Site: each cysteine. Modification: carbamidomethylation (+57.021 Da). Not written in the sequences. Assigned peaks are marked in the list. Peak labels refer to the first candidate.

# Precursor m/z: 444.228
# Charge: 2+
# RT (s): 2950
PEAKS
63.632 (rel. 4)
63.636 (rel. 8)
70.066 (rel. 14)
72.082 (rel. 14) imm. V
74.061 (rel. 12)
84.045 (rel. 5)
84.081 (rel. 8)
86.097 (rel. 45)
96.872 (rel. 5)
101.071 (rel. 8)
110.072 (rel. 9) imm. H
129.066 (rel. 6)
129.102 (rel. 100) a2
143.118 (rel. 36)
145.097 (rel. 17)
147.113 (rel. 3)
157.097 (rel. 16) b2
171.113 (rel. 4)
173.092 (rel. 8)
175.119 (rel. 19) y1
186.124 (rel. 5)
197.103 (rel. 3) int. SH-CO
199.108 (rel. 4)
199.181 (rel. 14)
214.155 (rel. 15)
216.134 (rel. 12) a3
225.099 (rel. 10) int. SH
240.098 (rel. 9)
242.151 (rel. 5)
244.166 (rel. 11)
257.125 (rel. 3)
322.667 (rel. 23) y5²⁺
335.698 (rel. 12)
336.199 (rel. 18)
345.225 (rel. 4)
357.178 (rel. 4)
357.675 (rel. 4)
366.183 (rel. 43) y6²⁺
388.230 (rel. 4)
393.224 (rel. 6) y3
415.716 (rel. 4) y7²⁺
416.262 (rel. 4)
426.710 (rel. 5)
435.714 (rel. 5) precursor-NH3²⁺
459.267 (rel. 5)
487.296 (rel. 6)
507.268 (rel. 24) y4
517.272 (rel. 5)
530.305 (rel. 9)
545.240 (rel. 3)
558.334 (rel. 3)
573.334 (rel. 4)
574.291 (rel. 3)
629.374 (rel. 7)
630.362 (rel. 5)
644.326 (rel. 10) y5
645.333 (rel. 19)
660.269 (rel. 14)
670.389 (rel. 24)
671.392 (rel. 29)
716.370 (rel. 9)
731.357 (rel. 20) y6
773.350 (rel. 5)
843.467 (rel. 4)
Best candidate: GVSHNAFR
Confidence: high, 99%
Could also be: none found
Modified residues: none
Calculated monoisotopic mass: 886.4409 Da
Matched intensity: 41%
Bonds covered: 6 of 7
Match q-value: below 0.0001
Measured neutral mass: 886.441 Da
Order taken from the database: A6-F7
Likely interfering peptide: TAGKQPTSAAAVAR, charge 3, m/z 443.58; its peaks: b2 173.092, y3 345.225, y4 416.262, y5 487.296, y6 558.334, y9 843.467

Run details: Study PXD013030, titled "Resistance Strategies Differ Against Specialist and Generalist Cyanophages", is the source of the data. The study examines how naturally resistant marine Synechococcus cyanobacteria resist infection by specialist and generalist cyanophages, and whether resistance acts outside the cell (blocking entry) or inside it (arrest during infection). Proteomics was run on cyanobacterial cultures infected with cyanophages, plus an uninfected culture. Conditions of this sample: organism: Synechococcus; treatment: cyanophage infection. Cleavage enzyme: trypsin. Instrument used: Q Exactive. Fragmentation used: HCD.